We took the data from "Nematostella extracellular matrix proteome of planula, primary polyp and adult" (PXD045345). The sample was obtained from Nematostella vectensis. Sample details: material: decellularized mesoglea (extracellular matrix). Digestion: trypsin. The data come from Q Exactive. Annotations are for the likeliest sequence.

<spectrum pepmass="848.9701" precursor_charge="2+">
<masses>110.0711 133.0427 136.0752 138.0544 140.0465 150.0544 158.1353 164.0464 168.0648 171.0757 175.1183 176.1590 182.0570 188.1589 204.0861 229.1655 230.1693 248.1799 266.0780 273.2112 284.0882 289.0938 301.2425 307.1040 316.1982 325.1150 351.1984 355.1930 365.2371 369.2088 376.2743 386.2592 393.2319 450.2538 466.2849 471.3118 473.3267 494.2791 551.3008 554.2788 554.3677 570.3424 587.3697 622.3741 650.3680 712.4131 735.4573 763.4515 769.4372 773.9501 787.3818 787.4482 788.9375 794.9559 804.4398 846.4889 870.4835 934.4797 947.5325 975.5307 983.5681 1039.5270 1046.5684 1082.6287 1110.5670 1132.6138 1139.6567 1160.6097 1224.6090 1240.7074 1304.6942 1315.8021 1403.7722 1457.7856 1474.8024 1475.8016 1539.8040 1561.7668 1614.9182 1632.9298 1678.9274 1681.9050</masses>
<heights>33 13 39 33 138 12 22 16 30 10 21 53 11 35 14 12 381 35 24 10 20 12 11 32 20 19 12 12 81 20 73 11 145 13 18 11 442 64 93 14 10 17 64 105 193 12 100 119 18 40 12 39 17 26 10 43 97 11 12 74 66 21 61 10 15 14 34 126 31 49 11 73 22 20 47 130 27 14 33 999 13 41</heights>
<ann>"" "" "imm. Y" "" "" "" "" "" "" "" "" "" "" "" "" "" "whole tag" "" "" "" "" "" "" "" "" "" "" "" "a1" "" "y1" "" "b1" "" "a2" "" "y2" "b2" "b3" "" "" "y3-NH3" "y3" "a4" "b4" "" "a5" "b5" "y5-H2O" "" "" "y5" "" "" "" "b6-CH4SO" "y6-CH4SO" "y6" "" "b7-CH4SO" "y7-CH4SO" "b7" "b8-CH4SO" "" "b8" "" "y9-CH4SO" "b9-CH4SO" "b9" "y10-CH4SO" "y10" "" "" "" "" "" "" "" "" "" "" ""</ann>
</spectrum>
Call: [TMT6plex]-YTGVIM[Oxidation]EANPK[TMT6plex]
Estimated confidence: 99%
Mods: a TMT 6/10/11-plex tag on the N-terminus, oxidation on M6 and a TMT 6/10/11-plex tag on K11; Molecular formula: C70[13C]8H127N15[15N]2O22S; Calculated monoisotopic mass: 1695.9271 Da; Matched intensity: 53%; Backbone bonds with an ion: 10 of 10; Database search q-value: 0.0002; From protein: VWFA domain-containing protein (NEMVEDRAFT_v1g207953, A7S7E3); Residues: 5038-5048; Organism: Nematostella vectensis; Precursor neutral mass: 1695.926 Da; Residues the ladder does not order: none